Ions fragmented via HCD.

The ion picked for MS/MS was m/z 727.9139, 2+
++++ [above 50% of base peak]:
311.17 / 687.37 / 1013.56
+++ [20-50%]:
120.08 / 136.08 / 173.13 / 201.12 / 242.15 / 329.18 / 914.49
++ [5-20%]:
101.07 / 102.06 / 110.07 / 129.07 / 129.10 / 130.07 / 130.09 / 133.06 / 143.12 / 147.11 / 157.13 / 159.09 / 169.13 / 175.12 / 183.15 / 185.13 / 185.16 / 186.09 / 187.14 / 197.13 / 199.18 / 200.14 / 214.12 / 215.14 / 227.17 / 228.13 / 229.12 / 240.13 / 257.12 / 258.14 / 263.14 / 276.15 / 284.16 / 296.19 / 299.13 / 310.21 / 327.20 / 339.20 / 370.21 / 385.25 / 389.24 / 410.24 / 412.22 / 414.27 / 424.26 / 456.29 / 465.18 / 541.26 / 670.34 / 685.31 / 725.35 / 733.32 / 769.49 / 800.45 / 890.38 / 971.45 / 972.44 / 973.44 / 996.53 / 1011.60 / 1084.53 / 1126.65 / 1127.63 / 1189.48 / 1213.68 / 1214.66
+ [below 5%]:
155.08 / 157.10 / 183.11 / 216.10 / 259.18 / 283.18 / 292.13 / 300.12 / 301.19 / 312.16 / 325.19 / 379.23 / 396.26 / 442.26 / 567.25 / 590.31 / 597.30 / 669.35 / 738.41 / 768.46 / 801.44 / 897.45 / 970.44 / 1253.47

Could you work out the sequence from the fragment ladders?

The uncharged mass of the precursor at m/z 727.9139 (2+) is 1453.813 Da.

The y series goes from the C-terminus, and its starting value is water plus a proton (19.018):
y1 147.11: +128.09 = K
y2 276.15: +129.04 = E
y3 389.24: +113.09 = L/I
y5 590.31: +201.07 = a gap that may be N + S (this step gives no order)
y6 687.37: +97.06 = P
y7 800.45: +113.08 = L/I
y8 914.49: +114.04 = N
y9 1013.56: +99.07 = V
y10 1126.65: +113.09 = L/I
y11 1213.68: +87.03 = S
Taking the last y ion from MH+ leaves 241.14 = a gap that may be L/I + Q (this step gives no order)

The b series goes from the N-terminus, and its starting value is a proton (1.007):
b? 129.07: +128.06 = a gap that may be Q, or A + G (this step gives no order)
b? 242.15: +113.08 = L/I
b? 329.18: +87.03 = S
b? 442.26: +113.08 = L/I
b? 768.46: +326.20 = an open gap

Together the steps give [128.06 Da]LSLVNLP[201.07 Da]LEK, with each open stretch written as its mass. Mass does not tell L from I, so L stands for either.

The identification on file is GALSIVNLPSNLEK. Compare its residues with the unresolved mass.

- GA: calculated 128.059, observed 128.06
- SN: calculated 201.075, observed 201.07
The peptide's calculated mass is 1453.814 Da.

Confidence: 99%
Assigned peaks: 687.37 is y6; 1013.56 is y9; 311.17 is b4-H2O; 914.49 is y8; 173.13 is int LS-CO; 201.12 is int LS; 242.15 is b3; 329.18 is b4; 800.45 is y7; 129.10 is y1-H2O; 1213.68 is y11; 147.11 is y1; 185.13 is int AL; 424.26 is b5-H2O; 101.07 is a2; 157.13 is int AL-CO; 1126.65 is y10; 258.14 is y2-H2O; 412.22 is int NLPS; 228.13 is int NL; 102.06 is Imm-E; 276.15 is y2; 670.34 is y6-NH3; 541.26 is int PSNLE; 130.09 is y1-NH3; 414.27 is a5; 327.20 is int IVN; 129.07 is b2; 200.14 is int NL-CO; 214.12 is int VN; 389.24 is y3; 299.13 is int PSN; 996.53 is y9-NH3; 669.35 is y6-H2O; 183.11 is int LS-H2O; 590.31 is y5; 325.19 is int NLP; 442.26 is b5; 301.19 is a4; 768.46 is b8